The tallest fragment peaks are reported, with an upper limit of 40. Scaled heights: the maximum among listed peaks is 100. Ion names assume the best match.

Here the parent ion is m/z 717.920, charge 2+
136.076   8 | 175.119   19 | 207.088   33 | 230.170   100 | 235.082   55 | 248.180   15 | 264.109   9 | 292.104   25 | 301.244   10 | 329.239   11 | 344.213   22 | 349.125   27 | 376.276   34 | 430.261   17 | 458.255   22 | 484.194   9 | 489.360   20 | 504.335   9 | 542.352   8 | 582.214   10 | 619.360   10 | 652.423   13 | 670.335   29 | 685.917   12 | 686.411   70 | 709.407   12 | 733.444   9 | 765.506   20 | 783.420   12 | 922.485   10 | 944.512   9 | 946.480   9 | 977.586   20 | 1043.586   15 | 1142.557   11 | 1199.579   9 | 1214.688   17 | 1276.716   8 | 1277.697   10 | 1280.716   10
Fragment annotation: y(1) +K[+229.1629] at 376.276, y(2) +L at 489.360, y(3) +Y at 652.423, y(4) +L at 765.506, y(6) +PD at 977.586, b(1) +[+229.1629]-N at 344.213, b(2) +N at 458.255, b(4) +PD at 670.335, b(5) +L at 783.420, b(6) +Y at 946.480, a(2) at 430.261, parent-NH3^2 at 709.407, imm Y at 136.076, tag ion at 230.170
Best match: [+229.1629]-NNPDLYLK[+229.1629], probability 99%
Modifications: a TMT 6/10/11-plex tag on the N-terminus and a TMT 6/10/11-plex tag on K8; Theoretical neutral mass: 1433.8284 Da; Backbone bonds with an ion: 6 of 7; Source protein: Deoxyribonuclease TATDN1 (TATDN1, Q6P1N9); Protein positions: 87-94; Taxon: Homo sapiens

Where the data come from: Sample: Homo sapiens. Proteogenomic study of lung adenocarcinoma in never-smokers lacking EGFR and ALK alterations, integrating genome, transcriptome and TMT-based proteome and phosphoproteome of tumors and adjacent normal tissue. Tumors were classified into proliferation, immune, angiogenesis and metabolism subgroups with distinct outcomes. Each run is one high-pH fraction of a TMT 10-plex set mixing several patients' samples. The sample: material: lung tissue; clinical group: never-smoker lung adenocarcinoma without EGFR or ALK alteration; extract: tryptic peptides, high-pH reversed-phase fraction, global proteome; fraction: 21. Digestion: trypsin. The instrument in this experiment was Q Exactive; ions were fragmented by HCD.